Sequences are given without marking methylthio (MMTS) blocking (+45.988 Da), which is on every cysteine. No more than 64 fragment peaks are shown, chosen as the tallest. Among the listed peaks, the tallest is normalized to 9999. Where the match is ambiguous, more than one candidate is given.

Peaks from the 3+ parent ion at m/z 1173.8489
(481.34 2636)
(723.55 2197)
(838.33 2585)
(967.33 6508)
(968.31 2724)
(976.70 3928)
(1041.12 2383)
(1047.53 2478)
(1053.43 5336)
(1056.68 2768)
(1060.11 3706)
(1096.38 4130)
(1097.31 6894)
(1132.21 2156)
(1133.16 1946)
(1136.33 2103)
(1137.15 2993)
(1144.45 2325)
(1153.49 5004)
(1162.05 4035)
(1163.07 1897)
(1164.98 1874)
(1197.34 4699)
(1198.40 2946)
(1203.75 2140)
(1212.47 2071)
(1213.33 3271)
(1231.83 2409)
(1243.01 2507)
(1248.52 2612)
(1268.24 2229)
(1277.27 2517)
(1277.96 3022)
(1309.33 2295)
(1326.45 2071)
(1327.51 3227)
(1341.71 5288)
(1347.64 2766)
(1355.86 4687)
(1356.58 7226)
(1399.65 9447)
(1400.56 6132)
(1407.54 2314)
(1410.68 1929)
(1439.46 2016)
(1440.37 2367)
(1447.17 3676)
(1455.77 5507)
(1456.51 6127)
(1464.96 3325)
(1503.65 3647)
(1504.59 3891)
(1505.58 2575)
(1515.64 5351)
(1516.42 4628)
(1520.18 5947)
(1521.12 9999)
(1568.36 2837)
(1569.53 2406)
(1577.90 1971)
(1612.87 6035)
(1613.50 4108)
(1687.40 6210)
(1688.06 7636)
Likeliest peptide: AGVYVTMSPEGRPSGEAYVELETEEDLENACK (90%)
PTMs: only the fixed ones
Monoisotopic mass: 3518.5528 Da
Precursor error: -7.9 ppm
Share of listed intensity explained: 46%
Bonds covered: 16 of 31
Protein's organism: Bemisia tabaci
Observed mass: 3518.525 Da
Order not shown by the fragments: A1-V5, M7-S8, P9-E10, G11-R12, P13-V19, D26-L27, N29-A30
Annotated peaks:
m/z 1356.58: y24 2+
m/z 1097.31: b21 2+
m/z 967.33: y8
m/z 1687.40: b31 2+
m/z 1612.87: b30 2+
m/z 1520.18: b28 2+
m/z 1455.77: b27 2+
m/z 1515.64: y27 2+
m/z 1341.71: b25 2+
m/z 1197.34: y10
m/z 1096.38: y9
m/z 1162.05: b22 2+
m/z 976.70: b19 2+
m/z 1464.96: y26 2+
m/z 1198.40: y10 iso1
m/z 1568.36: b29-H2O 2+ or y13
m/z 968.31: y8 iso1
m/z 481.34: y4
m/z 1248.52: b12
m/z 838.33: y7
m/z 1277.27: b24 2+
m/z 1243.01: y22 2+
m/z 1041.12: b20 2+
m/z 1268.24: b24-H2O 2+
m/z 1203.75: b23-H2O 2+
m/z 1136.33: y20 2+
m/z 1212.47: b23 2+
m/z 1326.45: y11
m/z 1439.46: y12

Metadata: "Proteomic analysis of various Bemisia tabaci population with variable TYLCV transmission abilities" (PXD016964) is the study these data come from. The origin of the sample is Bemisia tabaci. Sample details: material: whole adult insects; medium: cotton seedlings. Cleavage enzyme: trypsin. Note that the instrument was LTQ Orbitrap Velos. Fragment masses are of low resolution, good to about 0.5 m/z.